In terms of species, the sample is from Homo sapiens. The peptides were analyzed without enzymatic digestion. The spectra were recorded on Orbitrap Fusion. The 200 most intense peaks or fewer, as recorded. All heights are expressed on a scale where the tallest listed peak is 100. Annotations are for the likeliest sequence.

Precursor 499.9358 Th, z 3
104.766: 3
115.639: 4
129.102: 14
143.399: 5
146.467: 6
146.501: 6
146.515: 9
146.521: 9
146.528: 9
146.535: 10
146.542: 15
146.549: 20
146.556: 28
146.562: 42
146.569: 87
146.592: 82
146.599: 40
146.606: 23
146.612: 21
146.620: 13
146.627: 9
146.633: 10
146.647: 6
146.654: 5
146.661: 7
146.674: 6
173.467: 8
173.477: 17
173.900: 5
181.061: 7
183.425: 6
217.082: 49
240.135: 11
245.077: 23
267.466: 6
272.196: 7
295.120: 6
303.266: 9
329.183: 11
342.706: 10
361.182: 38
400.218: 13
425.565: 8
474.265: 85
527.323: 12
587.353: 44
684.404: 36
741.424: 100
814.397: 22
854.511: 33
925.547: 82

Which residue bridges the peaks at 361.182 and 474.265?
The residue matching the gap of 113.083 is leucine or isoleucine (L/I), residue mass 113.084.

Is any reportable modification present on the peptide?
Nope.

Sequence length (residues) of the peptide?
The peptide has 14 residues.

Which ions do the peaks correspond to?
217.082 = a2, 245.077 = b2, 329.183 = int. AEK, 342.706 = y6++, 361.182 = y3, 400.218 = int. AEKA, 474.265 = y4, 527.323 = y10++, 587.353 = y5, 684.404 = y6, 741.424 = y7, 814.397 = b8, 854.511 = y8, 925.547 = y9

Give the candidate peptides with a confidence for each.
DEAEKALGPLLARD
Confidence: 0.99

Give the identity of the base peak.
The annotation at m/z 741.424 is y7, which stands for the last 7 residues (GPLLARD), charge 1+.